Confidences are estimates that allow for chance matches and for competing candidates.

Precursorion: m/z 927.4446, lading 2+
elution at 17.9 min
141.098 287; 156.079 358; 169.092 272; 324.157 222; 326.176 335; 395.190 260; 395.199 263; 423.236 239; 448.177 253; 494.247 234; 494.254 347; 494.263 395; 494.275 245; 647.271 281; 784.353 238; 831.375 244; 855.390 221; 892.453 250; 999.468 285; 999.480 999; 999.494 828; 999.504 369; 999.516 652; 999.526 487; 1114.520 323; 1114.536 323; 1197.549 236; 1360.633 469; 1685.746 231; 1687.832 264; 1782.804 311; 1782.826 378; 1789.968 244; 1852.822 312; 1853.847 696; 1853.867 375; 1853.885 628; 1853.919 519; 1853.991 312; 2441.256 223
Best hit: APPEVVM(+15.99)DPALAAQYEH
Assignment confidence: confident
PTMs: oxidation on M7 | Formula: C82H124N20O27S | Precursor mass error: +4.4 ppm | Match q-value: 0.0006 | From protein: GTP-binding nuclear protein Ran (RAN, P62826) | Location: 183-199 | Organism: Homo sapiens | Measured neutral mass: 1852.875 Da | Stretches of unproven order: P2-E4, V6-M7, P9-A12, A13-Q14, Y15-E16
Peak assignments: 156.08 y1, 324.16 PPE internal, 395.19 b4, 448.18 y3, 494.26 b5, 647.27 y5, 855.39 b8, 999.49 y9, 1114.52 y10, 1197.55 y11-CH4SO, 1360.63 y12, 1782.83 y16, 1853.87 precursor

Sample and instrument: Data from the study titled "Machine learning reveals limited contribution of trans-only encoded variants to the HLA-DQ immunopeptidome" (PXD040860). Sample: Homo sapiens. Recorded for this sample: run type: fraction series; strain: IHW09090; material: HLA-homozygous B lymphoblastoid cells; medium: RPMI with 15% fetal bovine serum and sodium pyruvate; extract: HLA-DQ-bound peptides (SPVL3 antibody affinity eluate); fraction: RP-HPLC fraction 22. The peptides were not produced by a protease digestion step. The instrument used was TripleTOF 5600.